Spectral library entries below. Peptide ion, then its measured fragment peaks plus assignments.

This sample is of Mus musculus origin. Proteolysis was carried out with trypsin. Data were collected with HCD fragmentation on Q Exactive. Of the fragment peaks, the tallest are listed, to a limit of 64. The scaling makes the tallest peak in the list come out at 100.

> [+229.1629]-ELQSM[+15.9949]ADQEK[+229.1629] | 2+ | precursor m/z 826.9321
158.118   13
173.150   7
175.119   3
176.160   6
184.133   3
186.153   5
188.128   7
188.160   10
230.170   100 = tag ion
244.155   2
248.181   2
273.212   2
284.186   2
313.245   3
319.186   5
331.218   31 = a1
343.208   3
359.213   74 = b1
376.276   51 = y1
377.192   3
444.302   11 = a2
472.297   42 = b2
489.325   7
505.318   14 = y2
515.339   10
564.313   3
572.360   11 = a3
597.370   2
600.355   35 = b3
603.310   5
615.367   6 = y3-H2O
616.349   15 = y3-NH3
633.377   53 = y3
659.390   11 = a4
669.377   2 = b4-H2O
687.388   18 = b4
748.403   9 = y4
752.414   2
752.907   2
770.426   9 = b5-CH4SO
785.924   4
786.426   11
794.433   7
794.932   96 = p-CH4SO(2+)
817.424   2
819.436   12 = y5
819.921   3
841.464   7 = b6-CH4SO
876.462   11
902.479   12 = y6-CH4SO
956.490   34 = b7-CH4SO
958.482   2
989.509   21 = y7-CH4SO
1084.545   6 = b8-CH4SO
1100.549   5
1117.563   3 = y8-CH4SO
1213.593   6 = b9-CH4SO
1230.653   10 = y9-CH4SO
1413.710   2
1414.716   3
1416.717   4
1430.735   10
1431.733   15
1433.737   16
Chance of being right: 0.99

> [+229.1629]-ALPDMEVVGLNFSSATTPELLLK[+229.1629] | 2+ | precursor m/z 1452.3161
120.081   8 = imm(F)
152.736   2
171.076   2
171.113   3 = internal GL
174.153   3
183.149   2
185.092   7 = internal PD-CO
186.153   3
188.160   9
195.781   2
199.108   7 = internal TP
213.087   19 = internal PD
219.080   2
227.103   7 = internal PE
229.167   3
230.170   100 = tag ion
240.135   3
250.117   2
273.212   41 = a1
284.304   2
293.152   2
300.204   3
301.207   84 = b1
309.164   2
339.203   3
340.187   4 = internal PEL
344.129   3 = internal PDM
351.708   2
360.160   2 = internal MEV
369.178   3
376.276   42 = y1
386.297   16 = a2
414.291   57 = b2
453.272   3 = internal PELL
459.985   3
463.955   2
473.171   3 = internal PDME
489.361   21 = y2
544.243   2
572.239   2 = internal PDMEV
602.445   8 = y3
622.995   2
626.371   47 = b4
657.450   14
692.836   2
715.526   3 = y4
716.528   3
757.411   7 = b5
858.461   6 = a6
886.454   33 = b6
941.625   20 = y6
985.520   13 = b7
1042.676   3 = y7
1050.555   3
1084.590   9 = b8
1141.612   10 = b9
1214.750   2 = y9
1285.691   3
1369.743   3
1584.467   2
1935.197   2
2116.112   3
2193.410   3
2657.367   2
Chance of being right: 0.99

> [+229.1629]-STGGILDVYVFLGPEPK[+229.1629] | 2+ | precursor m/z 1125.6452
100.097   1
110.072   1
120.081   3 = imm(F)
136.076   4 = imm(Y)
173.150   3
175.119   2
175.156   3
186.153   3
188.160   5
199.108   2 = internal PE-CO
211.145   7
227.103   2 = internal PE
229.118   1 = internal LD
230.171   45 = tag ion
235.144   2 = internal VY-CO
239.139   3
263.139   2 = internal VY
289.207   4 = a1
316.207   3
317.203   9 = b1
318.211   3
324.229   5
352.223   6
376.276   11 = y1
379.734   1
390.256   3 = a2
418.250   5 = b2
457.261   2 = b3-H2O
462.267   2
472.327   3
473.329   100 = y2
475.272   6 = b3
481.267   3
486.783   2
504.298   3 = a4
532.294   20 = b4
584.363   4 = y3-H2O
599.322   1
602.372   2 = y3
617.383   15 = a5
645.378   17 = b5
648.332   3
663.399   2
699.426   10 = y4
756.446   18 = y5
761.414   2
838.954   3
855.479   2 = b7-H2O
869.531   6 = y6
872.487   2
873.489   39 = b7
898.476   3
944.567   1 = a8
972.558   14 = b8
1016.600   5 = y7
1097.570   1
1107.625   2 = a9
1115.670   2 = y8
1135.622   8 = b9
1234.691   4 = b10
1235.688   5 = b10 iso1
1279.728   2
1381.761   3 = b11
1382.761   4 = b11 iso1
Chance of being right: 0.99